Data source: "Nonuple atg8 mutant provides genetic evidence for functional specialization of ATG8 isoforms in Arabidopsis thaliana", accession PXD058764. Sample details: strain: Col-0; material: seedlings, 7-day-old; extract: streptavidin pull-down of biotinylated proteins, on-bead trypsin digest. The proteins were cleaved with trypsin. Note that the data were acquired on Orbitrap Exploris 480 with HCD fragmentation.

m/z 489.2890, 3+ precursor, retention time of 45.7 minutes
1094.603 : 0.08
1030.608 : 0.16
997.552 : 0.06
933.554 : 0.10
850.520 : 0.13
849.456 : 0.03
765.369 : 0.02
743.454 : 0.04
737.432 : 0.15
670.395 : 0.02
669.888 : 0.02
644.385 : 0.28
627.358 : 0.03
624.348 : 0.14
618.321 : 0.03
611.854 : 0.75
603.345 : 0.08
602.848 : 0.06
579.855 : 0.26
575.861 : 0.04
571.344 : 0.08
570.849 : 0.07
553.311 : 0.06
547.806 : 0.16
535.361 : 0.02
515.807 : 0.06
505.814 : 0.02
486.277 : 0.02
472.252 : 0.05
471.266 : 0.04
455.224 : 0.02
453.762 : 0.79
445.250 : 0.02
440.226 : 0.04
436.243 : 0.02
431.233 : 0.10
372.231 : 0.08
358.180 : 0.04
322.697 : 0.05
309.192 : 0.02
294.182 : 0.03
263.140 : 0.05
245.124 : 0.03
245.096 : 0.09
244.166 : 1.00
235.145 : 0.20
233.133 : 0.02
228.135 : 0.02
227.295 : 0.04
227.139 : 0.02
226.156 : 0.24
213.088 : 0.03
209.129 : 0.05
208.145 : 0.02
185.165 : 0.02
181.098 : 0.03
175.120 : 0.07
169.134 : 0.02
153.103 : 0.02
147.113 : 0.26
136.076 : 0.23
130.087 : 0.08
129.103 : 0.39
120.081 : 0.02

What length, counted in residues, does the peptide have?
The peptide is 13 residues long.

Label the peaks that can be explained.
y1 +K 147.113
y2 +P 244.166
b2 +KP 226.156
b4 +M[+15.9949]I 486.277
b6 +LA 670.395
b9^2+ +LAR 505.814
b11^2+ +PD 611.854
y1-H2O 129.103
y1-NH3 130.087
y2-NH3 227.139
b2-H2O 208.145
b2-NH3 209.129
b3-CH4SO 309.192
b5-CH4SO 535.361
b11-H2O^2+ 602.848
b11-NH3^2+ 603.345
internal-PM[+15.9949]I 358.180
internal-ARPD 440.226
internal-M[+15.9949]ILA 445.250
internal-PM[+15.9949]IL 471.266

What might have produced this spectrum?
#1 KPM[+15.9949]ILALARPDPK, probability 98%

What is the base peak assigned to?
What appears at m/z 244.166 is y2, namely the last 2 residues (PK), charge 1+.

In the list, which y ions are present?
y1 and y2.

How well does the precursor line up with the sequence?
The m/z calculates to 489.2902, so the error is -2.4 ppm.